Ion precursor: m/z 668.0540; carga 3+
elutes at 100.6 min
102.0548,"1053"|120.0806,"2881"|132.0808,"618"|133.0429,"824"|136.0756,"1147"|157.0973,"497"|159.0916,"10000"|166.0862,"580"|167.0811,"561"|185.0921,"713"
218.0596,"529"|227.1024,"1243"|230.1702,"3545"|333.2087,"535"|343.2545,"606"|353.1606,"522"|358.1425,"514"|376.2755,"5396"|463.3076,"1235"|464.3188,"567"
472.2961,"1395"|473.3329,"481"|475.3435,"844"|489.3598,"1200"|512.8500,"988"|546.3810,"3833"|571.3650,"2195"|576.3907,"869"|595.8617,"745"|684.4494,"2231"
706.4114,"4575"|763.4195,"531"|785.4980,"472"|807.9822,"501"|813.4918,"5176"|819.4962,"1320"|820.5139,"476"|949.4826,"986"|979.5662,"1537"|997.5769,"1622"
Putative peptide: [TMT6plex]-LEVLEPSWLC[Carbamidomethyl]GLK[TMT6plex] - 0.99
Modified residues: a TMT 6/10/11-plex tag on the N-terminus, carbamidomethylation on C10 and a TMT 6/10/11-plex tag on K13 | Error: +1.3 ppm | Share of listed intensity explained: 77% | Measured neutral mass: 2001.140 Da | Order taken from the database: P6-S7
Assigned peaks: 102.0548: E immonium, 133.0429: C(cam) immonium, 157.0973: internal PS-CO, 159.0916: W immonium, 167.0811: internal PS-H2O, 185.0921: internal PS, 218.0596: internal C[Carbamidomethyl]G, 227.1024: internal EP, 230.1702: tag ion, 343.2545: b1, 376.2755: y1, 472.2961: b2, 489.3598: y2, 546.3810: y3, 571.3650: b3, 684.4494: b4, 706.4114: y4, 785.4980: a5, 813.4918: b5, 819.4962: y5, 979.5662: b7-H2O, 997.5769: b7

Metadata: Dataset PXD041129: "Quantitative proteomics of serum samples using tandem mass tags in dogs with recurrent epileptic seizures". In terms of species, the sample is from Canis lupus. The sample: material: serum. Cleavage enzyme: trypsin. Acquired on Q Exactive.